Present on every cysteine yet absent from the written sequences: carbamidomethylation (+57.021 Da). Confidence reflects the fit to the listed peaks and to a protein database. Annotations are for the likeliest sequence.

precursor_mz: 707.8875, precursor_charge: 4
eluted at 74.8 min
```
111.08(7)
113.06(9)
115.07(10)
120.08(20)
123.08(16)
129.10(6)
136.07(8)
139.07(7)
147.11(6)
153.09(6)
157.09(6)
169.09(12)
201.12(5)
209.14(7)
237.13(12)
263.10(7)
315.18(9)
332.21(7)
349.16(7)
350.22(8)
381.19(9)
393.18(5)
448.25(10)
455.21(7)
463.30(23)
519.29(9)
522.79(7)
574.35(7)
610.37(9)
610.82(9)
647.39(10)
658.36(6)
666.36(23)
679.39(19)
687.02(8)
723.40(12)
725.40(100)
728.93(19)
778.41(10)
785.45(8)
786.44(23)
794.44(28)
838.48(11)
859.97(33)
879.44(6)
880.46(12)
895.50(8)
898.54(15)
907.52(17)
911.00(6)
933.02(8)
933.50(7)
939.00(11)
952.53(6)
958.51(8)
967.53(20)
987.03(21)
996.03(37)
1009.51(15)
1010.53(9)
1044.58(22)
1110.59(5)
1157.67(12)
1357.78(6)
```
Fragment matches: 120.08 = F immonium, 129.10 = y1-H2O, 136.07 = Y immonium, 147.11 = y1, 201.12 = int. SL, 209.14 = a2, 237.13 = b2, 263.10 = int. FD, 332.21 = b3-H2O, 350.22 = b3, 448.25 = b8++, 463.30 = b4, 522.79 = y10++, 610.37 = b5, 679.39 = y13++, 723.40 = y7, 725.40 = b6, 728.93 = y14++, 786.44 = y15++, 794.44 = y8, 838.48 = b7, 859.97 = y16++, 895.50 = b8, 907.52 = y9, 939.00 = y18++, 952.53 = b9, 958.51 = y19-H2O++, 967.53 = y19++, 987.03 = y20-H2O++, 996.03 = y20++, 1044.58 = y10, 1110.59 = b11, 1157.67 = y11, 1357.78 = y13
Top candidate: HVLIFDLGGGTFDVSLLHIAGGVYTVK
Reliability: 0.99
Modifications: none
Molecular formula: C133H206N32O36
Bonds covered: 18 of 26
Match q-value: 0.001
Measured neutral mass: 2827.521 Da
Order not fixed by the main ion series: H1-V2, G10-T11, S15-L16, G21-V26

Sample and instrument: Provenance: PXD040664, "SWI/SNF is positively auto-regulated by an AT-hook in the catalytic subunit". The sample originates from Saccharomyces cerevisiae. The study examines how the AT-hook in the catalytic subunit Snf2 regulates yeast SWI/SNF chromatin remodeling activity. Here, purified yeast SWI/SNF bound to nucleosomes was chemically crosslinked and analysed by crosslinking mass spectrometry to map contacts of the AT-hook with the SnAC and ATPase domains and with histones. FLAG-purified SWI/SNF with 29N59 nucleosomes and Gal4-VP16, BS3 crosslinked, TCA precipitated, reduced, alkylated, trypsin digested, C18 desalted, strong cation exchange fractionated; LTQ Orbitrap Elite; pLink and Nexus crosslink search. Recorded for this sample: material: purified SWI/SNF complex bound to nucleosomes; treatment: BS3 crosslinking; dose: 115 uM BS3; time: 2 h crosslinking. The sample was digested using trypsin. Mass spectrometer LTQ Orbitrap Elite, fragmentation HCD.